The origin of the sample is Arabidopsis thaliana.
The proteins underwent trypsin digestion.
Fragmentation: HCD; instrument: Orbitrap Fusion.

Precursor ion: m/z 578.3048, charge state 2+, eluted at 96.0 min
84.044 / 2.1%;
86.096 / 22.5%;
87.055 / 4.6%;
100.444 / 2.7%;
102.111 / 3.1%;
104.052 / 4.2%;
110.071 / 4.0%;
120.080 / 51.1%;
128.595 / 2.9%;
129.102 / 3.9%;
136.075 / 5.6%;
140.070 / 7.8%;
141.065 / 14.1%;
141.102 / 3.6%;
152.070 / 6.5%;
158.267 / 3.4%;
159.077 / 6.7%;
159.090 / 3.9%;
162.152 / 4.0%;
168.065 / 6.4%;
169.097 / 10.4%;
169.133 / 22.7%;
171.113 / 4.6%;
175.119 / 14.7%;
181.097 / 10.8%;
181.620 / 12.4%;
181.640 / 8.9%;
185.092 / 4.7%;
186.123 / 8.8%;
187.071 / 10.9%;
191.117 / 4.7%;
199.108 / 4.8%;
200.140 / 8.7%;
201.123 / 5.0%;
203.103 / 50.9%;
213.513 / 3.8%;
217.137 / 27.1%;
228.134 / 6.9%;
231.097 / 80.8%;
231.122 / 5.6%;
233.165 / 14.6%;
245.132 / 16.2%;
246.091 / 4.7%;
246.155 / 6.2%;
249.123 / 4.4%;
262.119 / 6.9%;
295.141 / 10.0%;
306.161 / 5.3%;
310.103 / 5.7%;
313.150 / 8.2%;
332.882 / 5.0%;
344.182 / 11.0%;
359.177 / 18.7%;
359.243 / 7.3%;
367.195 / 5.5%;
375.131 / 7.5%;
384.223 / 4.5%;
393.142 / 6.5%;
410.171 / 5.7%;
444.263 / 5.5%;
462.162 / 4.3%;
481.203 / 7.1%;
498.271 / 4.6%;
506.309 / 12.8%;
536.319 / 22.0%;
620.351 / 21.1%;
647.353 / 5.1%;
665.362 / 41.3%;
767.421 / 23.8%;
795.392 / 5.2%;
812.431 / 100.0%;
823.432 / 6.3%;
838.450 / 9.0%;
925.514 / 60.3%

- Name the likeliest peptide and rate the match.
  TEIFETFLR - very high

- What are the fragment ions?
  84.044 Imm-E-H2O
86.096 Imm-L/I
120.080 Imm-F
175.119 y1
203.103 a2
231.097 b2
249.123 int TF
344.182 b3
536.319 y4
647.353 y5-H2O
665.362 y5
812.431 y6
925.514 y7